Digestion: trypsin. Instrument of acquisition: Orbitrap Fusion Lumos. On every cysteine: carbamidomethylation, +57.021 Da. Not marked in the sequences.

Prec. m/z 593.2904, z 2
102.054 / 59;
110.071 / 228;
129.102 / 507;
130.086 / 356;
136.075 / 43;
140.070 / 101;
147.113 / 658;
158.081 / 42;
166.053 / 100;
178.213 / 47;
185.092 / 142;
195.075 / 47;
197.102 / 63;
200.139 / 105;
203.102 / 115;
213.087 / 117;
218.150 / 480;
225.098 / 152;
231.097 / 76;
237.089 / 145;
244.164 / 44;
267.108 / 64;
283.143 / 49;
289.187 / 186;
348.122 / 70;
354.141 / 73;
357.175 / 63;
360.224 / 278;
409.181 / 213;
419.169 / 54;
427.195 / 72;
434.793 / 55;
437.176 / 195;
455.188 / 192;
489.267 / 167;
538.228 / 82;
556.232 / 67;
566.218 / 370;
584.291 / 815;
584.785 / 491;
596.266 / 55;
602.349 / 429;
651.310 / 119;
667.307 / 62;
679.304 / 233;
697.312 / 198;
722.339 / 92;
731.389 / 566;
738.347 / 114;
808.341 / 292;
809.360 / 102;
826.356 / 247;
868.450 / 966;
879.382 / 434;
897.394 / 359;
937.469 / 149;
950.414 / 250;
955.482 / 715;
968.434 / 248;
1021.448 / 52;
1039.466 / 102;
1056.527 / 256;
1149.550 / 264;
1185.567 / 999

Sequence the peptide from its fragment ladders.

The neutral mass of the precursor (m/z 593.2904, 2+) is 1184.566 Da.

Reading from the C-terminal end, the y series starts at water plus a proton (19.018):
y1 147.113: +128.095 = K
y2 218.150: +71.037 = A
y3 289.187: +71.037 = A
y4 360.224: +71.037 = A
y5 489.267: +129.043 = E
y6 602.349: +113.082 = L/I
y7 731.389: +129.040 = E
y8 868.450: +137.061 = H
y9 955.482: +87.032 = S
y10 1056.527: +101.045 = T
MH+ exceeds the last y ion by 129.05, corresponding to E

b series read N-terminus first; origin at a proton (1.007):
b2 231.097: +230.090 = a gap that fits E + T, or M + V (order open)
b4 455.188: +224.091 = a gap that fits H + S (order open)
b6 697.312: +242.124 = a gap that fits E + L/I, or K + N (order open)
b7 826.356: +129.044 = E
b8 897.394: +71.038 = A
b9 968.434: +71.040 = A
b10 1039.466: +71.032 = A
From the final b ion to the whole peptide (MH+ minus water): 128.10 = K

Matched to ETSHELEAAAK, 1184.567 Da calc. Note that the steps do not separate L from I.

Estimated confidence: 0.99
Annotation: [(147.113, "y1 +K"), (218.150, "y2 +A"), (289.187, "y3 +A"), (360.224, "y4 +A"), (489.267, "y5 +E"), (602.349, "y6 +L"), (731.389, "y7 +E"), (868.450, "y8 +H"), (955.482, "y9 +S"), (1056.527, "y10 +T"), (231.097, "b2 +ET"), (455.188, "b4 +SH"), (697.312, "b6 +EL"), (826.356, "b7 +E"), (897.394, "b8 +A"), (968.434, "b9 +A"), (1039.466, "b10 +A"), (129.102, "y1-H2O"), (130.086, "y1-NH3"), (200.139, "y2-H2O"), (937.469, "y9-H2O"), (213.087, "b2-H2O"), (437.176, "b4-H2O"), (566.218, "b5-H2O"), (679.304, "b6-H2O"), (808.341, "b7-H2O"), (879.382, "b8-H2O"), (950.414, "b9-H2O"), (1021.448, "b10-H2O"), (102.054, "a1"), (203.102, "a2"), (427.195, "a4"), (1185.567, "p"), (197.102, "internal-SH-CO"), (225.098, "internal-SH"), (267.108, "internal-HE"), (354.141, "internal-SHE"), (110.071, "immonium H")]